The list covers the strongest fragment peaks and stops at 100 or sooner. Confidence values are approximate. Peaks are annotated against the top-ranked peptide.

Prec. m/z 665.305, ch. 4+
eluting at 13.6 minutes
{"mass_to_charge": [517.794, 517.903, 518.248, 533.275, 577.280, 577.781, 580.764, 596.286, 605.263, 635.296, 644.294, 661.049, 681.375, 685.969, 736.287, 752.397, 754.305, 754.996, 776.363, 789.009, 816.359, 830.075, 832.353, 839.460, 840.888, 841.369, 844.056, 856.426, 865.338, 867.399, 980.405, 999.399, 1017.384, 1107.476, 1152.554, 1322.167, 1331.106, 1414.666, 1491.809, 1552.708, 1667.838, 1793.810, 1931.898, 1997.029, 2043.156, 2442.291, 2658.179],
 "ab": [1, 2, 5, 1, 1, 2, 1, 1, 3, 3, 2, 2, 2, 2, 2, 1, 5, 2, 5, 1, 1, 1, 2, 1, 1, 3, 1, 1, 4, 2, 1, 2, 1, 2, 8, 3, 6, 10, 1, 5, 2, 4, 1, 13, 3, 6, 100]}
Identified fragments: 517.903 = y12+++; 605.263 = b5; 661.049 = precursor-NH3++++; 752.397 = y6; 776.363 = y12++; 840.888 = y13++; 865.338 = b7; 1107.476 = b9; 1152.554 = y9; 1414.666 = y11; 1793.810 = y14; 2658.179 = precursor
Ranked matches:
- [Acetyl]-SFGRDMELEHFDERDKAQRYS | 90%
Mods: acetylation on the N-terminus
Molecular formula: C113H168N34O39S
Monoisotopic mass: 2657.1929 Da
Matched intensity: 62%
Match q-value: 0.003
Protein: Serine/threonine-protein kinase DCLK1 (Dclk1, Q9JLM8)
Protein positions: 2-22
Order taken from the database: S1-D5, M6-E7, F11-D12, E13-D15, K16-S21

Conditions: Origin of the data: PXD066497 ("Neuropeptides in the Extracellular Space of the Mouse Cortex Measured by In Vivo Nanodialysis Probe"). Sample: Mus musculus. The peptides were analyzed without enzymatic digestion. Measurements were performed with timsTOF Pro as the instrument.